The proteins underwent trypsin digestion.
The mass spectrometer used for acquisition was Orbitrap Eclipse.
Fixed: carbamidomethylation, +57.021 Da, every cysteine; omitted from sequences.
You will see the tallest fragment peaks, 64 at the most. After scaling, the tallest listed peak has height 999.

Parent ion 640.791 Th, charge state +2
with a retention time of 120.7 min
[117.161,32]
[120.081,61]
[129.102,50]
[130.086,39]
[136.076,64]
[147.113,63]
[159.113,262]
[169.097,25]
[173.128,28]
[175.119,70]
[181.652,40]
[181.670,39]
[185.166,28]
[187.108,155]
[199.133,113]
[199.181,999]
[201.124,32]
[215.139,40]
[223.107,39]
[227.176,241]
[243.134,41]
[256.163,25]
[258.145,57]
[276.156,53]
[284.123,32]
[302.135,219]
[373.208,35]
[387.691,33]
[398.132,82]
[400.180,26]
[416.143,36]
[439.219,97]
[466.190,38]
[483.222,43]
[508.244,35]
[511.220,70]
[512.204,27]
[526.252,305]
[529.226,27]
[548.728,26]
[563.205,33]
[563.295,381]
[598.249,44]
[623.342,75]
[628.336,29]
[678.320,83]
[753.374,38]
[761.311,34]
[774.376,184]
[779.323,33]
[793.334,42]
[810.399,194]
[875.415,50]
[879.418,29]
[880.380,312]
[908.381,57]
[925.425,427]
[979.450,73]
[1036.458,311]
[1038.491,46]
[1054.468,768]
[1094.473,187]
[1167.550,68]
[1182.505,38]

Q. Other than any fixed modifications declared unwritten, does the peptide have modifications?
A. No, nothing to report.

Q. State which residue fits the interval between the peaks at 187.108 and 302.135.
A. The residue matching the gap of 115.027 is aspartate (D), residue mass 115.027.

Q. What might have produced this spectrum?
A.
- SVDVSDDPSGFR, 0.99

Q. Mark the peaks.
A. {"175.119": "y1", "563.295": "y5", "678.320": "y6", "880.380": "y8", "979.450": "y9", "1094.473": "y10", "187.108": "b2", "302.135": "b3", "169.097": "b2-H2O", "284.123": "b3-H2O", "159.113": "a2", "120.081": "imm(F)"}